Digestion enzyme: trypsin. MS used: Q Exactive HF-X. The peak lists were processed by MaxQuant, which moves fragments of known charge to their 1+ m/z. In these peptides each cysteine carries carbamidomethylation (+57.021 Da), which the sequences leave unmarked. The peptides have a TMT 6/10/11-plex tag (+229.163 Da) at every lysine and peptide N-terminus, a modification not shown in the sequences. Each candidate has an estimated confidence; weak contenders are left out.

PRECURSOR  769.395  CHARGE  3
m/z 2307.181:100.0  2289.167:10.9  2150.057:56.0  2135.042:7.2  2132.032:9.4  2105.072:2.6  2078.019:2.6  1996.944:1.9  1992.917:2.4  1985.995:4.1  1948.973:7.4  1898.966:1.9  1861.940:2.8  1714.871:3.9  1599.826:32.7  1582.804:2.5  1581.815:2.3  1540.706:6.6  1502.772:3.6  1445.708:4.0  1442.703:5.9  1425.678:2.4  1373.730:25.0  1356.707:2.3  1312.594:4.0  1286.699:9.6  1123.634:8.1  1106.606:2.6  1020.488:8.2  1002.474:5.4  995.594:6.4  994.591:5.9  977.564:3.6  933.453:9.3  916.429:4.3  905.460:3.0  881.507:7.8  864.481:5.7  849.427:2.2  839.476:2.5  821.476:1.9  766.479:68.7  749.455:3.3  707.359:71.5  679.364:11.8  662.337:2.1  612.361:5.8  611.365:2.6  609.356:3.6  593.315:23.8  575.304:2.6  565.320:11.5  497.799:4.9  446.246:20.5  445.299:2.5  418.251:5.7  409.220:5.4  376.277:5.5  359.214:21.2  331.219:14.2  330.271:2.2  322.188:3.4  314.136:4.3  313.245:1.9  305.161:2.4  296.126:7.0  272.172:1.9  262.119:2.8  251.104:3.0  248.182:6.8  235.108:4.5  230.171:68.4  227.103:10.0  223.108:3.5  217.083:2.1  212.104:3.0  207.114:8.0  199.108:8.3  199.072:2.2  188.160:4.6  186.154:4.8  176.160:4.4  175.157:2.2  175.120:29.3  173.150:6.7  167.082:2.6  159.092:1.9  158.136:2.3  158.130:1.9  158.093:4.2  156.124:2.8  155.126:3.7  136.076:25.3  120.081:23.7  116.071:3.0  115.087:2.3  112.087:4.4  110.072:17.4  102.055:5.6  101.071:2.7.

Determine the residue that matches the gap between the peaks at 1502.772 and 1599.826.
The separation is 97.054, consistent with proline (P) at residue mass 97.053.

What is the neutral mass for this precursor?
Evaluating 3 × (m/z − 1.00728) gives 2305.163 Da.

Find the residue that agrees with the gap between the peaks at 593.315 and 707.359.
Observed 114.044, residue mass 114.043, matched to asparagine (N).

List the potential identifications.
ESFNPESYELDKSFR
Confidence: 0.99

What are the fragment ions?
immonium E (102.055), immonium R-NH3 (112.087), immonium F (120.081), immonium Y (136.076), y1-NH3 (158.093), y1 (175.120), int ES-H2O (199.072), int PE-CO (199.108), int SF-CO (207.114), int NP (212.104), int ES (217.083), int SY-CO (223.108), int PE (227.103), intact tag (230.171), int SF (235.108), int SY (251.104), int FN (262.119), int PES-H2O (296.126), y2-NH3 (305.161), int PES (314.136), y2 (322.188), a1 (331.219), b1 (359.214), y3 (409.220), a2 (418.251), int KS (445.299), b2 (446.246), y6++ (497.799), a3 (565.320), b3-H2O (575.304), b3 (593.315), a4 (679.364), b4 (707.359), y4-NH3 (749.455), y4 (766.479), y5-NH3 (864.481), y5 (881.507), a6 (905.460), b6-NH3 (916.429), b6 (933.453), y6-NH3 (977.564), y6 (994.591), y6 isotope (995.594), b7-H2O (1002.474), b7 (1020.488), y7-NH3 (1106.606), y7 (1123.634), y8 (1286.699), b9 (1312.594), y9-NH3 (1356.707), y9 (1373.730), b10 (1425.678), y10 (1502.772), b11 (1540.706), y11-H2O (1581.815), y11-NH3 (1582.804), y11 (1599.826)

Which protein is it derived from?
Selenide, water dikinase 1 (SEPHS1, P49903), residues 5 to 19.

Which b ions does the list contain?
b1, b2, b3, b4, b6, b7, b9, b10 and b11.

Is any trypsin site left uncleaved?
1, on the C-terminal side of K12.